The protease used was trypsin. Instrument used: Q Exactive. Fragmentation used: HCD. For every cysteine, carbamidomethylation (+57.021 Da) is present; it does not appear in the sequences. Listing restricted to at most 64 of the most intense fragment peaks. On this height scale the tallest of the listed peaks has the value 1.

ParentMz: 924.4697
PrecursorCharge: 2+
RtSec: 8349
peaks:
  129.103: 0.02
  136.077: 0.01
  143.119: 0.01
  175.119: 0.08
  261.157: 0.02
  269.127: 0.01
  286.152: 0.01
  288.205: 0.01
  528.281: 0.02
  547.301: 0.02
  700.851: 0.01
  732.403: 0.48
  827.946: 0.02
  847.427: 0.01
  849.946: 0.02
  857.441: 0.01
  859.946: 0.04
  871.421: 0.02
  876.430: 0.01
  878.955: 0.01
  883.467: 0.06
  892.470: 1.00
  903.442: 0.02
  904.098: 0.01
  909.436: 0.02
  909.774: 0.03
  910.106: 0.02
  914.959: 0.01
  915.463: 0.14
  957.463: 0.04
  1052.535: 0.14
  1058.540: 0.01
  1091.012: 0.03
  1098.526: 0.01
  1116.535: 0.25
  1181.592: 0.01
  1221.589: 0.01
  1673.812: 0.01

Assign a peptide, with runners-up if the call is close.
ERLQ[+0.9840]VVQM[+15.9949]DPAFLER (fairly high)

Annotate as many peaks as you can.
175.119 (y1), 261.157 (int(FL)), 269.127 (b2-NH3), 286.152 (b2), 528.281 (b4), 732.403 (y6), 827.946 (y14-CH4SO(2+)), 847.427 (y7), 859.946 (y14(2+)), 892.470 (p-CH4SO(2+)), 915.463 (p-H2O(2+)), 1052.535 (b9-CH4SO), 1098.526 (b9-H2O), 1116.535 (b9), 1221.589 (y10), 1673.812 (b14)

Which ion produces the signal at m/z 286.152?
m/z 286.152 corresponds to b2, i.e. the first 2 residues (ER), charge 1+.

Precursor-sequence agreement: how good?
Theory gives m/z 924.4696; the error is then +0.1 ppm.